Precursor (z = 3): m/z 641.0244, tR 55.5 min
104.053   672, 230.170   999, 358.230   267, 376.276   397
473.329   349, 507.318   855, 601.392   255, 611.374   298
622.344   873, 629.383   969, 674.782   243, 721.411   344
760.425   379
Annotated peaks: 376.276 y1; 507.318 y2; 622.344 y3; 721.411 y4; 358.230 b1; 629.383 b4; 760.425 b5; 611.374 b4-H2O; 601.392 a4; 104.053 imm. M; 230.170 tag ion
Leading candidate: [TMT6plex]-QIGTMQAQLVDMK[TMT6plex] (almost certain)
Monoisotopic mass: 1920.0578 Da
Intensity explained: 91%
Cleavages seen: 7 of 12
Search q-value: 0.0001
Protein match: Myosin-9 isoform X1 (myh9b, A0AC58J082)
Residues: 1361-1373
Taxon: Danio rerio
Residues the ladder does not order: I2-T4, Q6-L9

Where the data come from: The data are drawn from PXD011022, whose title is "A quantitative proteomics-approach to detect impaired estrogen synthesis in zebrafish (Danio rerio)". This sample is of Danio rerio origin. enzyme=trypsin. MS/MS acquired on Q Exactive.